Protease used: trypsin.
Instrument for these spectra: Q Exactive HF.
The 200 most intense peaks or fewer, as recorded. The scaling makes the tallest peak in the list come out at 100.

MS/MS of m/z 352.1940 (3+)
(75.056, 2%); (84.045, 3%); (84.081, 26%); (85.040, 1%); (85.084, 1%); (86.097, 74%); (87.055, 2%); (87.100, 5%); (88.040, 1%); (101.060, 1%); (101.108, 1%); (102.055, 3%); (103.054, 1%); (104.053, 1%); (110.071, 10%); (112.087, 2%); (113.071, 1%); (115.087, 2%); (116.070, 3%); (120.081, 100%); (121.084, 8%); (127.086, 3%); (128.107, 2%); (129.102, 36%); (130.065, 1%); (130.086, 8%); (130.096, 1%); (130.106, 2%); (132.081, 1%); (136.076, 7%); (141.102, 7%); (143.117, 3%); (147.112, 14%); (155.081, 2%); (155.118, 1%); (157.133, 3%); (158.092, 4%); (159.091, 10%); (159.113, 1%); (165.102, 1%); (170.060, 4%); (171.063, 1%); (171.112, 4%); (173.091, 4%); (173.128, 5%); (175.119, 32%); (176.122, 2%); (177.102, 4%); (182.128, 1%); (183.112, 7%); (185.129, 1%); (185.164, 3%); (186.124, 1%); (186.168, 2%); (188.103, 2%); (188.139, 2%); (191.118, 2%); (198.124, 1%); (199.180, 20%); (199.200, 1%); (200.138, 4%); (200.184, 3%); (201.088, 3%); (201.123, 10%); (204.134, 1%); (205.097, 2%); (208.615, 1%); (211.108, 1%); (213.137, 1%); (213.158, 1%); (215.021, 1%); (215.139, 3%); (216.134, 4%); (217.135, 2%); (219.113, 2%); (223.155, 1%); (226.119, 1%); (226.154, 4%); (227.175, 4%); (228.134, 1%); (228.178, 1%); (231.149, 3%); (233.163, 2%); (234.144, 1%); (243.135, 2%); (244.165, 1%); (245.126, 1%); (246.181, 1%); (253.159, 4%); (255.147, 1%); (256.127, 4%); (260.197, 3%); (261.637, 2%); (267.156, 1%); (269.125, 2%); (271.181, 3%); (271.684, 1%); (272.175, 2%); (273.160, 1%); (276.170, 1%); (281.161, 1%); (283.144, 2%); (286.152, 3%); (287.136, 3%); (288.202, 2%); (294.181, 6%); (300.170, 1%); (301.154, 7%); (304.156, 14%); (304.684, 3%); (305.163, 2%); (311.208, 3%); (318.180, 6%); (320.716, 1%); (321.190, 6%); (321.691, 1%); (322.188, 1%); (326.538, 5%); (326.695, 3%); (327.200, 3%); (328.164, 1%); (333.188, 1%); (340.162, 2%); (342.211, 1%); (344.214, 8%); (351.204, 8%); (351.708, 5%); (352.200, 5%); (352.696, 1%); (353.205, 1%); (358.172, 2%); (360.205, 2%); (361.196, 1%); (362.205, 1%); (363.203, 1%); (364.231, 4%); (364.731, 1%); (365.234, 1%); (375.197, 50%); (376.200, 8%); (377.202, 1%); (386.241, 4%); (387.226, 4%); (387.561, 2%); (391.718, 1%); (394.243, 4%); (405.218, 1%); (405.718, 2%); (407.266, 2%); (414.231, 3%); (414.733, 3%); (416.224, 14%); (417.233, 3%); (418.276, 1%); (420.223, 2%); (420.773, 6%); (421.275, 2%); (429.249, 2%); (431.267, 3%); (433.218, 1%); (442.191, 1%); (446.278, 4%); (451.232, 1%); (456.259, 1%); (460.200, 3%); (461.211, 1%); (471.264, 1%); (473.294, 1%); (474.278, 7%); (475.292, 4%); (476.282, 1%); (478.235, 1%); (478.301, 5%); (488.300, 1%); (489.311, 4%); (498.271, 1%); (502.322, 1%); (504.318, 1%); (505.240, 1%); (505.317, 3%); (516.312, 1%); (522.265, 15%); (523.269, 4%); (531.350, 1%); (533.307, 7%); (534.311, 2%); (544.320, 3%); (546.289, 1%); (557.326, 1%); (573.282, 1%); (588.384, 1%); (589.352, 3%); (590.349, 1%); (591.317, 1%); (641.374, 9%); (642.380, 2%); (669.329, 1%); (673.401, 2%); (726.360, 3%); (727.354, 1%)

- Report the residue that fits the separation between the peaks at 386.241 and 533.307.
  The step is 147.066; phenylalanine (F) has residue mass 147.068 and matches it.

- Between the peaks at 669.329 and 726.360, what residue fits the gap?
  The observed gap, 57.031, agrees with the residue mass of glycine (G), 57.021.

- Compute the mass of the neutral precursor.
  With 1.00728 as the proton mass, (m/z − 1.00728) × 3 = 1053.560 Da.

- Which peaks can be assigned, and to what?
  175.119 (y1 +R) | 375.197 (y3 +AE) | 188.103 (y3++) | 522.265 (y4 +F) | 261.637 (y4++) | 669.329 (y5 +F) | 726.360 (y6 +G) | 420.223 (y7++ +I) | 216.134 (b2 +SK) | 386.241 (b4 +IG) | 533.307 (b5 +F) | 267.156 (b5++) | 158.092 (y1-NH3) | 286.152 (y2-H2O) | 287.136 (y2-NH3) | 358.172 (y3-NH3) | 505.240 (y4-NH3) | 198.124 (b2-H2O) | 311.208 (b3-H2O) | 188.139 (a2) | 143.117 (IG-CO internal) | 171.112 (IG internal) | 173.091 (AE-CO internal) | 177.102 (GF-CO internal) | 191.118 (FA-CO internal) | 201.088 (AE internal) | 205.097 (GF internal) | 219.113 (FA internal) | 318.180 (IGF internal) | 446.278 (KIGF internal) | 84.045 (immonium E-H2O) | 84.081 (immonium K-NH3) | 86.097 (immonium L/I) | 101.108 (immonium K) | 102.055 (immonium E) | 112.087 (immonium R-NH3) | 120.081 (immonium F) | 85.084 (immonium K-NH3 isotope) | 87.100 (immonium L/I isotope) | 121.084 (immonium F isotope) | 176.122 (y1 isotope) | 376.200 (y3 isotope) | 377.202 (y3 2nd isotope) | 523.269 (y4 isotope) | 534.311 (b5 isotope)

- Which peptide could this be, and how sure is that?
  SKIGFFAER
Reliability: 0.99

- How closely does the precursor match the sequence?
  Theory gives m/z 352.1942; the error is then -0.5 ppm.